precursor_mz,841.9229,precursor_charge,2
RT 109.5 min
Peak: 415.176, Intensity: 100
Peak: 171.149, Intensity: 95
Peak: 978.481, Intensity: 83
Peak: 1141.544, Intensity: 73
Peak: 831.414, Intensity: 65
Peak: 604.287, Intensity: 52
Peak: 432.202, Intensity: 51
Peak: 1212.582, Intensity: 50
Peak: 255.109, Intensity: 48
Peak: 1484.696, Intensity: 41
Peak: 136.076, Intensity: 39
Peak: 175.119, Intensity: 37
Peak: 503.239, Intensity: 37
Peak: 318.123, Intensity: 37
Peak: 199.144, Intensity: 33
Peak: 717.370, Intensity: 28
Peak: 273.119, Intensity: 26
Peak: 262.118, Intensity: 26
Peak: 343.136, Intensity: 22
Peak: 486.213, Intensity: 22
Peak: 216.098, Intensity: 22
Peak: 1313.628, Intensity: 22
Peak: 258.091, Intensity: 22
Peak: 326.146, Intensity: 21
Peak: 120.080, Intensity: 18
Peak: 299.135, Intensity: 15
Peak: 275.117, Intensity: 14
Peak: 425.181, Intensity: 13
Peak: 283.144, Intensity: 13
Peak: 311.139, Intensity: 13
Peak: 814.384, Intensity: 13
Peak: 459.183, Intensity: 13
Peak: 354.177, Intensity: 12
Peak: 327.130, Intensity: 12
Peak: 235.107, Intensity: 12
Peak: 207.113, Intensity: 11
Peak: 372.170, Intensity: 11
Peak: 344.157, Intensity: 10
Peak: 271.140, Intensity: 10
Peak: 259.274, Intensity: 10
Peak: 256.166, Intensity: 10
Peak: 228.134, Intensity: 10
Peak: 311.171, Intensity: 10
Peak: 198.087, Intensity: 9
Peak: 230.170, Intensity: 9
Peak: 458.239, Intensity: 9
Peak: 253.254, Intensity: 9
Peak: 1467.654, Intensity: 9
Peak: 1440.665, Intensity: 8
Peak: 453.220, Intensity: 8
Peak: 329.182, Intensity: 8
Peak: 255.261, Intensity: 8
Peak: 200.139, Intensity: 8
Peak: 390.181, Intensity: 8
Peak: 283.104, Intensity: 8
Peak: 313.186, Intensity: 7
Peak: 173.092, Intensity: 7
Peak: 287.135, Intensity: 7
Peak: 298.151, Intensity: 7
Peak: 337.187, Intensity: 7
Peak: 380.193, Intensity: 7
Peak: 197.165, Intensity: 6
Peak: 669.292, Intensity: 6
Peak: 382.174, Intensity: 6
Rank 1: VVGNTAYFNITAPC[Carbamidomethyl]R
Reliability: near certain, 99%
PTMs: carbamidomethylation on C14; Explained intensity: 84%; Bond coverage: 12 of 14; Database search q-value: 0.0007; Source protein: Transglutaminase-like domain-containing protein (MGAL_10B086807, A0A8B6H439); Protein positions: 1036-1050; Organism: Mytilus galloprovincialis
Marked peaks:
y3-NH3 415.176
a2 171.149
y8 978.481
y9 1141.544
y7 831.414
y5 604.287
y3 432.202
y10 1212.582
int. GNT-H2O 255.109
y13 1484.696
Y immonium 136.076
y1 175.119
y4 503.239
y2-NH3 318.123
b2 199.144
y6 717.370
int. GNT 273.119
int. FN 262.118
y4-NH3 486.213
int. NT 216.098
y11 1313.628
int. PC[Carbamidomethyl] 258.091
F immonium 120.080
int. YFN 425.181
int. YF-CO 283.144
int. YF 311.139
y7-NH3 814.384
int. AY 235.107
int. AY-CO 207.113
int. GNTA 344.157
int. VGN 271.140
b3 256.166
int. NI 228.134
int. NIT-H2O 311.171
int. NT-H2O 198.087
y13-NH3 1467.654
int. NIT 329.182
int. NI-CO 200.139
int. TA 173.092
int. NTA 287.135
int. AYF 382.174

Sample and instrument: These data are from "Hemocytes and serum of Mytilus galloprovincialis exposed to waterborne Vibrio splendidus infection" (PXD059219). Species: Mytilus galloprovincialis. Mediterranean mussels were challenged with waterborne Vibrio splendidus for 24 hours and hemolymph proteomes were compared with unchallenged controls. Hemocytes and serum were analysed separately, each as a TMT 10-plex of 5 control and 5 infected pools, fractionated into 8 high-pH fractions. Experimental condition: run type: fraction series; material: hemocytes; tmt mix: 5 control and 5 Vibrio splendidus infected pools; fraction: high pH fraction 5. Digestion was done with trypsin. Instrument for these spectra: LTQ Orbitrap Elite.